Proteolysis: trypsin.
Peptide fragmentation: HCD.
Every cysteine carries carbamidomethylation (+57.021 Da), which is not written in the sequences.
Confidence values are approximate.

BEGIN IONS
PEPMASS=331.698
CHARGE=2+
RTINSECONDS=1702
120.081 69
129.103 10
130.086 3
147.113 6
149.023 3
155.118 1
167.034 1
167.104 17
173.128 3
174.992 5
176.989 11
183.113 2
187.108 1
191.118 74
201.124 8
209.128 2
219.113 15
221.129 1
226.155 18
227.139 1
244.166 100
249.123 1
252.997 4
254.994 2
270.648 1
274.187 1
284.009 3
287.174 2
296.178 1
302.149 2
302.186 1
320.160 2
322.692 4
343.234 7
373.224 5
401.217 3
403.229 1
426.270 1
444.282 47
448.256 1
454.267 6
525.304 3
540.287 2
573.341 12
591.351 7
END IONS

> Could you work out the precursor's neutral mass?
The neutral mass is 661.381 Da, from (m/z − 1.00728) × 2.

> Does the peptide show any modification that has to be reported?
Negative.

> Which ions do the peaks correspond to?
147.113 y1 | 244.166 y2 | 343.234 y3 | 444.282 y4 | 591.351 y5 | 296.178 y5(2+) | 219.113 b2 | 320.160 b3 | 129.103 y1-H2O | 130.086 y1-NH3 | 226.155 y2-H2O | 227.139 y2-NH3 | 426.270 y4-H2O | 573.341 y5-H2O | 287.174 y5-H2O(2+) | 302.149 b3-H2O | 401.217 b4-H2O | 191.118 a2 | 322.692 precursor-H2O(2+) | 173.128 int(TV-CO) | 183.113 int(TV-H2O) | 201.124 int(TV) | 221.129 int(FT-CO) | 249.123 int(FT) | 120.081 imm(F)

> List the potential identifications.
AFTVPK, probability 99%

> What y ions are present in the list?
y1, y2, y3, y4 and y5.

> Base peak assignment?
Ion y2 is the peak at m/z 244.166: the last 2 residues (PK), charge 1+.

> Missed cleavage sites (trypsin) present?
Count: 0.